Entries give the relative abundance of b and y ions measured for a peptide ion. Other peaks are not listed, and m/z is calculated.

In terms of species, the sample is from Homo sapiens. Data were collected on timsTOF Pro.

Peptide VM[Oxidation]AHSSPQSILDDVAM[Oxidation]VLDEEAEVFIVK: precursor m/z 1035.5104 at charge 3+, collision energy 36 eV
246.18 48 y2
359.27 84 y3
455.21 69 b4
506.33 80 y4
527.75 64 b10²⁺
584.29 69 b11²⁺
605.40 35 y5
629.27 52 b6
641.81 75 b12²⁺
646.34 74 y11²⁺
699.32 55 b13²⁺
734.44 38 y6
748.86 75 b14²⁺
769.39 21 y13²⁺
784.37 72 b15²⁺
804.91 92 y14²⁺
805.48 75 y7
857.89 80 b16²⁺
907.43 100 b17²⁺
934.52 28 y8
963.97 81 b18²⁺
1021.48 55 b19²⁺
1054.50 32 b10
1063.57 51 y9
1082.56 61 y19²⁺
1086.00 65 b20²⁺
1150.52 78 b21²⁺
1178.59 57 y10
1186.04 83 b22²⁺
1291.68 61 y11
1300.10 32 b24²⁺
1373.63 48 b25²⁺
1390.75 41 y12
1496.70 37 b14
1608.82 35 y14

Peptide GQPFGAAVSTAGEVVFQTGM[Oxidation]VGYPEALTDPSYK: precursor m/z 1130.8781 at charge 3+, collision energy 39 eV
397.21 99 y3
494.26 75 y4
558.27 55 b6
560.78 100 y10²⁺
609.29 68 y5
629.30 78 b7
710.34 61 y6
720.36 63 y13²⁺
728.37 84 b8
815.40 32 b9
872.91 55 y16²⁺
894.46 73 y8
916.45 48 b10
936.94 62 y17²⁺
1010.47 50 y18²⁺
1060.01 88 y19²⁺
1109.54 64 y20²⁺
1120.55 20 y10
1202.57 83 y22²⁺
1272.62 45 b14
1332.13 39 y25²⁺
1340.64 40 y12
1371.69 22 b15

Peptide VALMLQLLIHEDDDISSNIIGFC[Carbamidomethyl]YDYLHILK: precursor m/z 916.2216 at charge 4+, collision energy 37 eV
284.20 99 b3
415.24 79 b4
510.34 100 y4
566.85 51 b10²⁺
769.46 48 b7
771.39 73 y12²⁺
786.49 73 y6
803.91 77 b14²⁺
827.94 82 y13²⁺
882.55 38 b8
1224.61 73 y9

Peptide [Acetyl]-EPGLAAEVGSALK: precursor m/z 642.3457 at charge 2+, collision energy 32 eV
260.20 93 y2
439.22 46 b4
475.29 69 y5
574.36 98 y6
710.34 100 b7
809.40 80 b8
1137.58 66 b12

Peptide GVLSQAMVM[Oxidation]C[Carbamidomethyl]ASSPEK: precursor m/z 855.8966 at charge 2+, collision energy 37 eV
270.18 85 b3
357.21 73 b4
373.21 34 y3
460.24 70 y4
485.27 100 b5
547.27 66 y5
556.31 59 b6
618.31 69 y6
687.35 47 b7
778.34 39 y7
925.38 35 y8
933.45 25 b9
1024.44 33 y9
1093.48 27 b10
1155.48 38 y10
1226.52 24 y11
1354.58 26 y12

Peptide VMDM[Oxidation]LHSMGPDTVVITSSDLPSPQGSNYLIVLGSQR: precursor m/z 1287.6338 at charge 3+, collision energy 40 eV
560.32 100 y5
659.38 44 y6
885.55 85 y8
961.39 25 b8
1016.95 58 b19²⁺
1306.61 98 b25²⁺
1529.68 17 b14

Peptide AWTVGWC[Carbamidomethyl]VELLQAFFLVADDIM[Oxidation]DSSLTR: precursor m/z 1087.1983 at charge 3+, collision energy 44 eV
258.12 43 b2
276.17 88 y2
359.17 100 b3
389.25 27 y3
458.24 49 b4
476.28 34 y4
515.26 43 b5
527.25 39 y9²⁺
563.31 42 y5
620.28 35 y11²⁺
678.34 26 y6
701.34 40 b6
726.36 31 y13²⁺
799.89 31 y14²⁺
825.38 44 y7
861.37 5 b7
873.42 49 y15²⁺
938.46 37 y8
960.44 32 b8
972.97 30 y17²⁺
1029.51 24 y18²⁺
1053.49 43 y9
1089.48 23 b9
1168.52 36 y10
1202.57 54 b10
1239.55 24 y11
1315.65 9 b11
1338.62 57 y12
1373.17 20 y23²⁺
1401.68 19 y24²⁺
1451.70 26 y13
1598.77 38 y14

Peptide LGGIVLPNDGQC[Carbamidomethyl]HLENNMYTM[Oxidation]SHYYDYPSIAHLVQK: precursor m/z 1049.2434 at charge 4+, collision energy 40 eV
341.22 56 b4
440.29 81 b5
553.37 76 b6
695.42 42 y6
764.47 86 b8
879.49 41 b9
1034.99 44 y17²⁺
1360.61 67 y22²⁺
1361.66 100 b13

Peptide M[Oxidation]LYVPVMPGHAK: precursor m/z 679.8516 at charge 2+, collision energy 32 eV
261.13 15 b2
355.21 19 y3
412.23 25 y4
424.19 31 b3
509.28 18 y5
523.26 10 b4
620.31 9 b5
640.32 18 y6
719.38 15 b6
836.44 100 y8
850.42 12 b7
935.51 9 y9
1098.58 9 y10
1141.55 12 b10

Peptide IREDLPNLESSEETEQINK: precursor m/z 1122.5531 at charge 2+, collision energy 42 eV
514.26 29 b4
627.35 74 b5
631.34 100 y5
732.39 54 y6
951.53 53 b8
1512.72 51 b13

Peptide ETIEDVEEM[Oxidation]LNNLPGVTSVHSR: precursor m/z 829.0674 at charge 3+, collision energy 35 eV
231.10 50 b2
262.15 97 y2
344.18 98 b3
399.21 63 y3
421.73 86 y8²⁺
470.25 80 y9²⁺
473.22 72 b4
498.28 55 y4
583.82 70 y11²⁺
585.31 61 y5
588.25 86 b5
686.36 68 y6
687.32 26 b6
770.90 78 y14²⁺
785.43 50 y7
816.36 30 b7
835.42 64 y15²⁺
842.45 47 y8
899.94 100 y16²⁺
939.50 43 y9
949.48 79 y17²⁺
1006.99 47 y18²⁺
1052.58 98 y10
1071.51 57 y19²⁺
1092.44 42 b9
1128.05 39 y20²⁺
1166.63 49 y11
1205.52 50 b10
1280.67 31 y12